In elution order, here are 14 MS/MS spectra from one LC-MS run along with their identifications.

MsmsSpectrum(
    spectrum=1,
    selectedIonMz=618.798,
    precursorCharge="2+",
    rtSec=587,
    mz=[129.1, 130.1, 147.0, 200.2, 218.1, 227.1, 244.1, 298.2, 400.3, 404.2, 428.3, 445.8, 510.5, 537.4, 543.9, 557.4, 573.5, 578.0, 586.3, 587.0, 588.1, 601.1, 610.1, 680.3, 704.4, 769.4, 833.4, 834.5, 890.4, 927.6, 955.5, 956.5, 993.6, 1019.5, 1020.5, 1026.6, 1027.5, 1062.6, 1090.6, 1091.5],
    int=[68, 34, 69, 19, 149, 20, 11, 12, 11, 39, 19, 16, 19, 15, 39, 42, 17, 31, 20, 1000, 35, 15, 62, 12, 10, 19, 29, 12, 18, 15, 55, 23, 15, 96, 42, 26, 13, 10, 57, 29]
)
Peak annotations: 218.1 [y2], 1019.5 [b9], 147.0 [y1], 129.1 [y1-H2O], 1090.6 [b10], 557.4 [b5], 1020.5 [b9 M+1], 404.2 [y4], 1091.5 [b10 M+1], 833.4 [b7], 227.1 [b2-NH3], 428.3 [b4], 890.4 [b8], 298.2 [b3-NH3], 834.5 [b7 M+1], 244.1 [b2], 704.4 [b6]
Top candidate: SRAIEM[+15.9949]EGEAK
Confidence: 0.99
Theoretical neutral mass: 1235.5816 Da
Protein match: Band 7 protein (Ccel_1382, B8I1D8)

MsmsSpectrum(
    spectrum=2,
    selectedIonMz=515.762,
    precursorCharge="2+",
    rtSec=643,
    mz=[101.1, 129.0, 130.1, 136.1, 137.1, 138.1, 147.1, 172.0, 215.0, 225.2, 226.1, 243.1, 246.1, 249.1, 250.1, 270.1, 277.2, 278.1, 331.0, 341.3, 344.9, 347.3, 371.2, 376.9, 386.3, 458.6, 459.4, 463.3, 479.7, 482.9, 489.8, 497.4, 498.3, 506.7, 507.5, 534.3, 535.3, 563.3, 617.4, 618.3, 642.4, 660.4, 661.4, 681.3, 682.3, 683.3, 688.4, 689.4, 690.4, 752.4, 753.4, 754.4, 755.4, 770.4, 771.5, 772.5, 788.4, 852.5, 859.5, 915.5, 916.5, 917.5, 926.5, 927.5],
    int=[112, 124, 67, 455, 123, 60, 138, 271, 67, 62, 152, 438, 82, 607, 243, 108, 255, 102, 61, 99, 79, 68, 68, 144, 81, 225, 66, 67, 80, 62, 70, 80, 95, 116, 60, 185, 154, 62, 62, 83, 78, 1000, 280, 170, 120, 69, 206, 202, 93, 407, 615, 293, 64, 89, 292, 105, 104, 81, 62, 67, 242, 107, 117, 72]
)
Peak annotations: 660.4 [y6], 243.1 [b3], 661.4 [y6 M+1], 172.0 [b2], 916.5 [y9], 226.1 [b3-NH3], 147.1 [y1], 129.0 [y1-H2O], 506.7 [p-H2O^2], 917.5 [y9 M+1], 788.4 [y7], 770.4 [y7-H2O], 246.1 [y2], 642.4 [y6-H2O], 371.2 [b4], 347.3 [y3], 215.0 [a3], 859.5 [y8], 563.3 [y5], 225.2 [b3-H2O]
Top candidate: NGAQPTDTVK
Confidence: 0.99
Theoretical neutral mass: 1029.5091 Da
Protein match: Small ribosomal subunit protein bS16 (rpsP, B8I7T2)

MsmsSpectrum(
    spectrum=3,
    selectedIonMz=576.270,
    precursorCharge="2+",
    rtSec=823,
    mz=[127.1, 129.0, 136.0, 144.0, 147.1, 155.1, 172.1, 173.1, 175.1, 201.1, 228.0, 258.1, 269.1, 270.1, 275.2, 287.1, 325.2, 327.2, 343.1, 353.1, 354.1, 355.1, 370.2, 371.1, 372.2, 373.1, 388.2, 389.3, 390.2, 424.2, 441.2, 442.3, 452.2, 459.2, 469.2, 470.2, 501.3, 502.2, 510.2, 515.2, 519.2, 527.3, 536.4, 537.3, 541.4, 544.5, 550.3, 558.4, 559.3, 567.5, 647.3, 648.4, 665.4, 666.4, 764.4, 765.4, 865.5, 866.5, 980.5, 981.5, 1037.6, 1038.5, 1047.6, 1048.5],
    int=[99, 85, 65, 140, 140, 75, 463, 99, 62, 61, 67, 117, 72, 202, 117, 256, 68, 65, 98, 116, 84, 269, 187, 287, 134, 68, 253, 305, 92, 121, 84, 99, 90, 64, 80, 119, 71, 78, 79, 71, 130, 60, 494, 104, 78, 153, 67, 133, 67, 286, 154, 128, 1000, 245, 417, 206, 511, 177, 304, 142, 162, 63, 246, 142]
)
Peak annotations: 665.4 [y5], 865.5 [y7], 536.4 [y4], 172.1 [b2], 764.4 [y6], 389.3 [y3], 980.5 [y8], 371.1 [b4-NH3], 567.5 [p-H2O^2], 287.1 [b3], 388.2 [b4], 666.4 [y5 M+1], 765.4 [y6 M+1], 270.1 [b3-NH3], 370.2 [b4-H2O], 866.5 [y7 M+1], 1037.6 [y9], 647.3 [y5-H2O], 981.5 [y8 M+1], 144.0 [a2], 147.1 [y1], 470.2 [b5-NH3], 275.2 [y2], 258.1 [y2-NH3], 537.3 [y4 M+1], 390.2 [y3 M+1], 469.2 [b5-H2O], 155.1 [b2-NH3], 269.1 [b3-H2O], 459.2 [a5], 1038.5 [y9 M+1]
Top candidate: NGDTVEFNQK
Confidence: 0.99
Theoretical neutral mass: 1150.5255 Da
Protein match: RNA-binding S4 domain protein (Ccel_0003, B8I3R4)

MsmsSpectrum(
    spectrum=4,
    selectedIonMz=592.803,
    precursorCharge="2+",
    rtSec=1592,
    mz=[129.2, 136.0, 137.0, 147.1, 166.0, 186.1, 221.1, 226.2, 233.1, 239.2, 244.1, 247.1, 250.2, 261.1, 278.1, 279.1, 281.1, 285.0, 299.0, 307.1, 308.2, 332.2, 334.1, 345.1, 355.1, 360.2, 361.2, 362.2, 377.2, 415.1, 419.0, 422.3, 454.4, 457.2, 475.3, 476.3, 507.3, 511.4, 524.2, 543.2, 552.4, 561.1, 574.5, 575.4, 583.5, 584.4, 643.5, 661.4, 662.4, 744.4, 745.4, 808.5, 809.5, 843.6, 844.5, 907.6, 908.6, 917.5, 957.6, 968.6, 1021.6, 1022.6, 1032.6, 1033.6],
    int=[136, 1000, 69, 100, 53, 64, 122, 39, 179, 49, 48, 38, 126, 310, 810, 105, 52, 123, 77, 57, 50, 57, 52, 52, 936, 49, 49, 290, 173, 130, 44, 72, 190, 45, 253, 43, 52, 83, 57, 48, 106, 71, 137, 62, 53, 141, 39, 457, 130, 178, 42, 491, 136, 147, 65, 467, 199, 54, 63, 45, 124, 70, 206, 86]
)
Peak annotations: 278.1 [b2], 808.5 [y7], 907.6 [y8], 661.4 [y6], 261.1 [y2 or b2-NH3], 362.2 [y3], 475.3 [y4], 908.6 [y8 M+1], 454.4 [y8^2], 377.2 [b3], 574.5 [y5], 809.5 [y7 M+1], 129.2 [y1-H2O], 662.4 [y6 M+1], 250.2 [a2], 1021.6 [y9], 147.1 [y1], 511.4 [y9^2], 1022.6 [y9 M+1], 575.4 [y5 M+1], 524.2 [b4], 507.3 [b4-NH3], 345.1 [y3-NH3], 360.2 [b3-NH3], 244.1 [y2-NH3], 476.3 [y4 M+1], 643.5 [y6-H2O]
Top candidate: YNVM[+15.9949]SVLTNK
Confidence: 0.99
Theoretical neutral mass: 1183.5907 Da
Protein match: Iron-only hydrogenase system regulator (Ccel_3345, B8I1J9)

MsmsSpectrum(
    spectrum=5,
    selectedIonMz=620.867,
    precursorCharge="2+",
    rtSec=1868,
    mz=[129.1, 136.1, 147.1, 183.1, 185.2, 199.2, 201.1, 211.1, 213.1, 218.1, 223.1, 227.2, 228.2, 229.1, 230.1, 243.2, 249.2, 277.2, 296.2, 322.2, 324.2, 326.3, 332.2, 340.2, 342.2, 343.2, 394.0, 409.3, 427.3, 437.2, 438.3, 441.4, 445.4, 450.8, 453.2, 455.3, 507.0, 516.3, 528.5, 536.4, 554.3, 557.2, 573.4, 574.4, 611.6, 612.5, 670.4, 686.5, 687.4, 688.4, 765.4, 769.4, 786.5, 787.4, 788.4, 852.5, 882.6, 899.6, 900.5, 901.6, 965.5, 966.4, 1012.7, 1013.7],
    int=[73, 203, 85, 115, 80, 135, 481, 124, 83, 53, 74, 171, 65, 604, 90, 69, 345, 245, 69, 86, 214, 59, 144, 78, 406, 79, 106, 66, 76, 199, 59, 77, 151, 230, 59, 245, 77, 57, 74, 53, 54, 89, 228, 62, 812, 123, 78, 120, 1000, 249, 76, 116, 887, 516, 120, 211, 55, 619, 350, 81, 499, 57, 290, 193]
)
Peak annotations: 687.4 [y7], 786.5 [y8], 611.6 [p-H2O^2], 899.6 [y9], 229.1 [b2], 787.4 [y8 M+1], 201.1 [a2], 342.2 [b3], 900.5 [y9 M+1], 1012.7 [y10], 688.4 [y7 M+1], 455.3 [b4], 573.4 [y6], 324.2 [b3-H2O], 437.2 [b4-H2O], 1013.7 [y10 M+1], 445.4 [y4], 332.2 [y3], 211.1 [b2-H2O], 769.4 [y8-NH3], 394.0 [y8^2], 147.1 [y1], 670.4 [y7-NH3], 507.0 [y10^2], 129.1 [y1-H2O], 574.4 [y6 M+1], 516.3 [y5], 882.6 [y9-NH3], 554.3 [b5], 218.1 [y2], 536.4 [b5-H2O]
Top candidate: EVILVNGALNAK
Confidence: 0.99
Theoretical neutral mass: 1239.7187 Da
Protein match: Aldehyde-alcohol dehydrogenase (Ccel_3198, B8I0G2)

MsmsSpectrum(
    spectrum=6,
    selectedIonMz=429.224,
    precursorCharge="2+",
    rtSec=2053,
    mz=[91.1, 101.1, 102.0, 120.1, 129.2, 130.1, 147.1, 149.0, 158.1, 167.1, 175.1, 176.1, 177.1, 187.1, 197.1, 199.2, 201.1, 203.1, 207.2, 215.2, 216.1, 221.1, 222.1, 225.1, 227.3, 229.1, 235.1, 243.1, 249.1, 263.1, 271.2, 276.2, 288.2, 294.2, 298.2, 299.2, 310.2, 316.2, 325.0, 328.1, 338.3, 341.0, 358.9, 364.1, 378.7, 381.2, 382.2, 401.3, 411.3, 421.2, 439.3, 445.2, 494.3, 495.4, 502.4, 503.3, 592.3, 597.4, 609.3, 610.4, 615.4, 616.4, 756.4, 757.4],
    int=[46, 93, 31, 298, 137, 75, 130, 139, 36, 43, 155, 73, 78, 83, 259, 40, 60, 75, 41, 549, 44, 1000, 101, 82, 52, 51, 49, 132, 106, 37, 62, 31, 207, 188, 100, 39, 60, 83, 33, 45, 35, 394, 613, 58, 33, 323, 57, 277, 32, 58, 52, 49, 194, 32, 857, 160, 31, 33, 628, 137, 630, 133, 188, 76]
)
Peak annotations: 221.1 [a2], 609.3 [y5], 381.2 [y3], 120.1 [F immonium], 494.3 [y4], 756.4 [y6], 294.2 [y2], 610.4 [y5 M+1], 129.2 [y1-H2O], 147.1 [y1], 249.1 [b2], 757.4 [y6 M+1], 382.2 [y3 M+1], 378.7 [y6^2], 495.4 [y4 M+1], 592.3 [y5-NH3], 276.2 [y2-H2O]
Top candidate: TFDISFK
Confidence: 0.99
Theoretical neutral mass: 856.4331 Da
Protein match: Peptidase M16 domain protein (Ccel_2447, B8I611)

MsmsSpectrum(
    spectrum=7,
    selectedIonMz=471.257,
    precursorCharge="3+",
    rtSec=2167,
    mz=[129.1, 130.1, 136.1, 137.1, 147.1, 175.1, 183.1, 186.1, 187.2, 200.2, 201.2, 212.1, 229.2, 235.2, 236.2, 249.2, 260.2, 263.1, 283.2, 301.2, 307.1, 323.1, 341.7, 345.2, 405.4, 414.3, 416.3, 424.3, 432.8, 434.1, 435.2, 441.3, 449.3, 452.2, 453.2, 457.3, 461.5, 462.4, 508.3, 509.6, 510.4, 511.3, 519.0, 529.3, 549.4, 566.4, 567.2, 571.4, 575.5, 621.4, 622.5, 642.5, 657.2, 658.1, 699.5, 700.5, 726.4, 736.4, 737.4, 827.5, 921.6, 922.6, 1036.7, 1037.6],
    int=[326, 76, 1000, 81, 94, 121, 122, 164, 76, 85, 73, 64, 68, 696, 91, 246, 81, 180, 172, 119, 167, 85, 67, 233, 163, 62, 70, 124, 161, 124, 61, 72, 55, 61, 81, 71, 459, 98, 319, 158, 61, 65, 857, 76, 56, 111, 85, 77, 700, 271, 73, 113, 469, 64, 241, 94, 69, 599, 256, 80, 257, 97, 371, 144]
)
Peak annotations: 136.1 [Y immonium], 519.0 [y9^2], 575.5 [y10^2], 235.2 [a2], 736.4 [y6], 657.2 [y11^2], 461.5 [y8^2], 1036.7 [y9], 508.3 [y4], 621.4 [y5], 921.6 [y8], 737.4 [y6 M+1], 345.2 [y3], 263.1 [b2], 432.8 [y7^2], 1037.6 [y9 M+1], 175.1 [y1], 566.4 [y10-H2O^2], 922.6 [y8 M+1], 622.5 [y5 M+1]
Top candidate: VYIDGKDIYGLR
Confidence: 0.99
Theoretical neutral mass: 1410.7507 Da
Protein match: ABC transporter related (Ccel_1151, B8I008)

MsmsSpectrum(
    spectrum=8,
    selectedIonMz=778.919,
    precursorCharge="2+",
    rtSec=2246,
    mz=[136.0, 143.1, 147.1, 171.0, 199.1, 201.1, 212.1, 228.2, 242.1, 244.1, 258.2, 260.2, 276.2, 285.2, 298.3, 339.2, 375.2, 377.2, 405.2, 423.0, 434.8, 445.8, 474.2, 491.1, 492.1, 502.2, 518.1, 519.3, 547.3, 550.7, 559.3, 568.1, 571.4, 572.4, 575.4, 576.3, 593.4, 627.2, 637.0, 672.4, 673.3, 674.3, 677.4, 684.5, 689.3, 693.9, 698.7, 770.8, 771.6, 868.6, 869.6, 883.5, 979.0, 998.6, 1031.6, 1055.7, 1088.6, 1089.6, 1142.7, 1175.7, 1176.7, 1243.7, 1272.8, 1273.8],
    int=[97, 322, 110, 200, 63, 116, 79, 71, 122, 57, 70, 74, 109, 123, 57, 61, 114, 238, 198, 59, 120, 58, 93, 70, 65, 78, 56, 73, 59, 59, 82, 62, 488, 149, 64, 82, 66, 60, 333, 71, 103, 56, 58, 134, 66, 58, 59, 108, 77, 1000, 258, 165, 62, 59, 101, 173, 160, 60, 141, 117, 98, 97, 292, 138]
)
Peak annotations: 868.6 [y8], 571.4 [y5], 637.0 [y12^2], 143.1 [a2], 1272.8 [y12], 869.6 [y8 M+1], 377.2 [y7-H2O^2], 171.0 [b2], 1088.6 [y10], 572.4 [y5 M+1], 1273.8 [y12 M+1], 684.5 [y6], 285.2 [b3], 434.8 [y8^2], 1175.7 [y11], 375.2 [y3], 147.1 [y1], 276.2 [y2], 770.8 [p-NH3^2], 1031.6 [y9], 1176.7 [y11 M+1], 136.0 [Y immonium], 474.2 [y4], 672.4 [b7-NH3], 258.2 [y2-H2O], 689.3 [b7], 1089.6 [y10 M+1], 693.9 [y13^2]
Top candidate: GINPSGYPSLPVVEK
Confidence: 0.99
Theoretical neutral mass: 1555.8246 Da
Protein match: Beta sliding clamp (Ccel_0002, B8I3R3)

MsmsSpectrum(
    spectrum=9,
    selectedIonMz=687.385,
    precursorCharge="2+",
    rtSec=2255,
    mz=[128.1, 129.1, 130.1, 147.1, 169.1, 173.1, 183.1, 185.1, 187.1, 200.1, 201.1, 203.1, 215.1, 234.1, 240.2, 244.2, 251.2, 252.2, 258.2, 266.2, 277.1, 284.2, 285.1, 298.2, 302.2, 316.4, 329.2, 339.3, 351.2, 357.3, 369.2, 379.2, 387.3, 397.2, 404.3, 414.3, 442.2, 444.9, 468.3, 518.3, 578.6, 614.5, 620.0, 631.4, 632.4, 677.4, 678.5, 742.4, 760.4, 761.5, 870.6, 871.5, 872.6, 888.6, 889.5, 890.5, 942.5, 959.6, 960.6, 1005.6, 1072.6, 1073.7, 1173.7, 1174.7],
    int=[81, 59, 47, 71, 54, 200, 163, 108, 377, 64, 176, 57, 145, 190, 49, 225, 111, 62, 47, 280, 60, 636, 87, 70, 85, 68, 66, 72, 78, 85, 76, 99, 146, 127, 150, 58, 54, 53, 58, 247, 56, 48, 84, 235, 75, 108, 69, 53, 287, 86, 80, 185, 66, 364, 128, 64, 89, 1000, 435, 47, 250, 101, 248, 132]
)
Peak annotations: 959.6 [y9], 284.2 [b3-H2O], 960.6 [y9 M+1], 888.6 [y8], 760.4 [y7], 1072.6 [y10], 1173.7 [y11], 518.3 [y5], 631.4 [y6], 173.1 [a2], 234.1 [y2], 871.5 [y8-NH3], 201.1 [b2], 183.1 [b2-H2O], 404.3 [y4], 387.3 [a4], 1174.7 [y11 M+1], 889.5 [y8 M+1], 397.2 [b4-H2O], 1073.7 [y10 M+1], 942.5 [y9-NH3 or a9], 761.5 [y7 M+1], 302.2 [b3], 870.6 [y8-H2O], 632.4 [y6 M+1], 147.1 [y1], 316.4 [y6^2], 872.6 [y8-NH3 M+1], 329.2 [y3-H2O], 468.3 [b5-H2O], 742.4 [y7-H2O], 444.9 [y8^2]
Top candidate: VTTIAQEINGLSK
Confidence: 0.99
Theoretical neutral mass: 1372.7562 Da
Protein match: Methyl-accepting chemotaxis sensory transducer (Ccel_3226, B8I0W0)

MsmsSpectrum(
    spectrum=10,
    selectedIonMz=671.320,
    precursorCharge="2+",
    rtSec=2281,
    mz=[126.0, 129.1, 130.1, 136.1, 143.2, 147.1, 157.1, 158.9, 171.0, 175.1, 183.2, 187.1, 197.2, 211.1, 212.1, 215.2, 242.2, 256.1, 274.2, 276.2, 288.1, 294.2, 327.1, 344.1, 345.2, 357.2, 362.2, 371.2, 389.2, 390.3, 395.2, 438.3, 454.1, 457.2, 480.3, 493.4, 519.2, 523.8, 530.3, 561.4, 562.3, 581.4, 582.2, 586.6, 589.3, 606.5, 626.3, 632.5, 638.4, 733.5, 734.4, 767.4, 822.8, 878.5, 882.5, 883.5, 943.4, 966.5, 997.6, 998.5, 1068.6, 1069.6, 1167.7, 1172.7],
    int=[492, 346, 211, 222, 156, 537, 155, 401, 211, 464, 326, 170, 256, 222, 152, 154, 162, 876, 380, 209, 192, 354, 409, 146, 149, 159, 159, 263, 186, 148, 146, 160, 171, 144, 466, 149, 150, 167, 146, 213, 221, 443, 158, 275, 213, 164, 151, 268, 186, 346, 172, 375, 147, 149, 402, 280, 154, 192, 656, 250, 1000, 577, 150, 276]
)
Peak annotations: 1068.6 [y9], 256.1 [b3-H2O], 997.6 [y8], 1069.6 [y9 M+1], 147.1 [a2 or y1], 480.3 [y3], 175.1 [b2], 581.4 [y4], 882.5 [y7], 158.9 [W immonium], 274.2 [b3], 767.4 [y6], 294.2 [y2], 129.1 [y1-H2O], 883.5 [y7 M+1], 998.5 [y8 M+1], 276.2 [y2-H2O], 157.1 [b2-H2O], 1167.7 [y10], 345.2 [b4]
Top candidate: SSVADDSVTWFK
Confidence: 0.99
Theoretical neutral mass: 1340.6248 Da
Protein match: Uncharacterized protein (Ccel_1475, B8I203)

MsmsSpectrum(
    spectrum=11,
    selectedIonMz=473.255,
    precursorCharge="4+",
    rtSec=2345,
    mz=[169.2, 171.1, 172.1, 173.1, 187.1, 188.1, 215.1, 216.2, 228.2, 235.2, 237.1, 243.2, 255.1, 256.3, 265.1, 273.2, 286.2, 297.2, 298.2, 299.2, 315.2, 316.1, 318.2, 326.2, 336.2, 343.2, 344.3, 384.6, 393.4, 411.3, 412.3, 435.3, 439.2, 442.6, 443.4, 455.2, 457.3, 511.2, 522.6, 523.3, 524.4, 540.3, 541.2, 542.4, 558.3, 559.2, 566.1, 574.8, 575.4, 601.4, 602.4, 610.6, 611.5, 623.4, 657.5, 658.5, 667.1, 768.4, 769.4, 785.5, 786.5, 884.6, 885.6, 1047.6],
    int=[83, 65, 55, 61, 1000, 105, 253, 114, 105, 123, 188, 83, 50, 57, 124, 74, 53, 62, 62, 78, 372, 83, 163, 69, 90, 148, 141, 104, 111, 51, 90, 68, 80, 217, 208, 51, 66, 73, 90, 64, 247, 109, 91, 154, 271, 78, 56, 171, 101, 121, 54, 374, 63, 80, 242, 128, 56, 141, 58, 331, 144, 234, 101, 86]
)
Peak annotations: 187.1 [a2], 610.6 [y11^2], 315.2 [y3], 785.5 [y7], 558.3 [b6], 215.1 [b2], 524.4 [y9^2 or y5-H2O], 657.5 [y6], 884.6 [y8], 443.4 [y4], 574.8 [y10^2], 542.4 [y5], 343.2 [b4], 786.5 [y7 M+1], 768.4 [y7-NH3], 658.5 [y6 M+1], 601.4 [y11-H2O^2], 393.4 [y7^2], 540.3 [b6-H2O], 885.6 [y8 M+1], 1047.6 [y9], 439.2 [b5-H2O], 559.2 [b6 M+1], 457.3 [b5], 298.2 [y3-NH3], 297.2 [y3-H2O], 769.4 [y7-NH3 M+1], 667.1 [y12^2], 286.2 [b3]
Top candidate: DVAGNTLATYVQDVKPAK
Confidence: 0.99
Theoretical neutral mass: 1888.9894 Da
Protein match: SLH domain-containing protein (Ccel_3398, B8I1Q1)

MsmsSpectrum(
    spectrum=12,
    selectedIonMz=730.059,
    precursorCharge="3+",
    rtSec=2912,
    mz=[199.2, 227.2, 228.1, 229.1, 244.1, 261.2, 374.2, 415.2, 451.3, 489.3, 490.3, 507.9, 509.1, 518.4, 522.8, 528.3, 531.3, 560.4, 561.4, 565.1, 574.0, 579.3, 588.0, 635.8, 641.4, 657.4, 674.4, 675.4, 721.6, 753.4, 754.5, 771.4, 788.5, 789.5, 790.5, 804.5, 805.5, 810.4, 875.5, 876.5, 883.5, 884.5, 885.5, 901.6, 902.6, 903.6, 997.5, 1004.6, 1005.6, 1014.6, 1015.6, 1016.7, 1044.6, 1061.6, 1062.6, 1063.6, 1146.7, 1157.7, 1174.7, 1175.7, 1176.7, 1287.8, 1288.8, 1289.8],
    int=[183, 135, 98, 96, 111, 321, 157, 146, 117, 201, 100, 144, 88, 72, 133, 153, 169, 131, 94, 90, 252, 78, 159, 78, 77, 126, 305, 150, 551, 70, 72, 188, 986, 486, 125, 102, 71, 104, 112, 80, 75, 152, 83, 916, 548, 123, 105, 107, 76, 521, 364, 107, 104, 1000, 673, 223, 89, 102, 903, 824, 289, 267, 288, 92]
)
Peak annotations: 1061.6 [b10], 788.5 [y7], 901.6 [y8], 1174.7 [b11], 1175.7 [b11 M+1], 1062.6 [b10 M+1], 902.6 [y8 M+1], 1014.6 [y9], 789.5 [y7 M+1], 1015.6 [y9 M+1], 261.2 [y2], 674.4 [y6], 1287.8 [b12], 489.3 [y4], 531.3 [b10^2], 588.0 [b11^2], 374.2 [y3], 884.5 [y8-NH3], 675.4 [y6 M+1], 507.9 [y9^2], 560.4 [y5], 657.4 [y12^2 or y6-NH3], 451.3 [y8^2], 875.5 [b8], 244.1 [y2-NH3], 1004.6 [b9], 997.5 [y9-NH3], 1044.6 [b10-NH3], 1157.7 [b11-NH3], 804.5 [b7], 885.5 [y8-NH3 M+1], 876.5 [b8 M+1], 1005.6 [b9 M+1], 518.4 [b4]
Top candidate: KYLLNGDAEGIILNNADINK
Confidence: 0.99
Theoretical neutral mass: 2187.1535 Da
Protein match: Glucanase (Ccel_1249, B8I0N0)

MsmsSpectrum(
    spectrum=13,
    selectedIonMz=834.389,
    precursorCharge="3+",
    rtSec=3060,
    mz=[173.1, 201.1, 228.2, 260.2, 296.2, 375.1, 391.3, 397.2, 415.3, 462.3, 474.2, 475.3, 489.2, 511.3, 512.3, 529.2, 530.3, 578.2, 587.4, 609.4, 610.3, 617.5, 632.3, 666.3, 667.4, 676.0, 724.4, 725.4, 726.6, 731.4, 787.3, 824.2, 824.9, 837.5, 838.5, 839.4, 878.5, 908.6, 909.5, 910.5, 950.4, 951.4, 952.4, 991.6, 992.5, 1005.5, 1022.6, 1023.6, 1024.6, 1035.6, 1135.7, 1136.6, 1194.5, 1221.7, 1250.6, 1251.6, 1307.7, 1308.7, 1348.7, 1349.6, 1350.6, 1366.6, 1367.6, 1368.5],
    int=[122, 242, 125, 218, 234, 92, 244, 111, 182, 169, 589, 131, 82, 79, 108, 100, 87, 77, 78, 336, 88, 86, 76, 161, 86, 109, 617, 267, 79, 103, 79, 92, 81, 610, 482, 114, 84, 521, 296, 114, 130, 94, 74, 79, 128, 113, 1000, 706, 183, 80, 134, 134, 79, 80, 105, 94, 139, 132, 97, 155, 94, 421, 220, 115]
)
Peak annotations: 1022.6 [y9], 1023.6 [y9 M+1], 724.4 [y6], 837.5 [y7], 908.6 [y8], 1366.6 [b13], 609.4 [y5], 909.5 [y8 M+1], 725.4 [y6 M+1], 391.3 [y3], 201.1 [b2], 296.2 [b3-H2O], 1367.6 [b13 M+1], 260.2 [y2], 415.3 [b4], 462.3 [y4], 1349.6 [b13-NH3], 1307.7 [y12], 1135.7 [y10], 1308.7 [y12 M+1], 992.5 [b9], 173.1 [a2], 1005.5 [y9-NH3], 397.2 [b4-H2O], 512.3 [b5-NH3 or y9^2], 1250.6 [y11], 731.4 [b7], 529.2 [b5], 1350.6 [b13-NH3 M+1], 610.3 [y5 M+1], 878.5 [b8], 1194.5 [b11], 511.3 [b5-H2O]
Top candidate: ISLTNSDM[+15.9949]NSDGDINALDFAMLK
Confidence: 0.99
Theoretical neutral mass: 2500.1462 Da
Protein match: cellulase (Ccel_0740, B8I7W1)

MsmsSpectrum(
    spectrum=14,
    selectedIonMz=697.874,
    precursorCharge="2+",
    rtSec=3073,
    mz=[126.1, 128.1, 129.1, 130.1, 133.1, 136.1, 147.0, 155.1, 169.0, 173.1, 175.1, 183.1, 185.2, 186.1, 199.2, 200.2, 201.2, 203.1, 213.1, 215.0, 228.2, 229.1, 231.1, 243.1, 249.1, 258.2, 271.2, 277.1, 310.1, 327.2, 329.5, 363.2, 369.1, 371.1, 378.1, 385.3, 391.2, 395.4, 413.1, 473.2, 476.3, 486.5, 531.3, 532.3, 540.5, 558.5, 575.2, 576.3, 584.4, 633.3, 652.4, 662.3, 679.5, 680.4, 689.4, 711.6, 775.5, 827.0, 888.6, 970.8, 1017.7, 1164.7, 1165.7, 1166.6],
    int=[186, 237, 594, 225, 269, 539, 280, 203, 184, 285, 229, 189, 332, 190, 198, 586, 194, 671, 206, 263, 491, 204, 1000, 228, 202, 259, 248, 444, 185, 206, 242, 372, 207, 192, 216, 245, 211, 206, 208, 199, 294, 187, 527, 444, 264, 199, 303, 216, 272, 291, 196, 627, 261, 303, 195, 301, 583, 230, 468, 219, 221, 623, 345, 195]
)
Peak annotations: 231.1 [b2], 203.1 [a2], 662.3 [y6], 1164.7 [y10], 129.1 [y1-H2O], 775.5 [y7], 888.6 [y8], 363.2 [y3], 1165.7 [y10 M+1], 575.2 [y5], 476.3 [y4], 147.0 [y1], 258.2 [y2-H2O], 1017.7 [y9], 378.1 [b3], 213.1 [b2-H2O]
Top candidate: TEFELLSVLSEK
Confidence: 0.99
Theoretical neutral mass: 1393.7341 Da
Protein match: Threonine synthase (Ccel_1450, B8I1X8)

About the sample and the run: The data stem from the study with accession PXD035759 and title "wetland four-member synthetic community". The sample was digested using trypsin. Acquisition: HCD on LTQ Orbitrap Elite. Expect fragment mass errors of up to 0.5 m/z.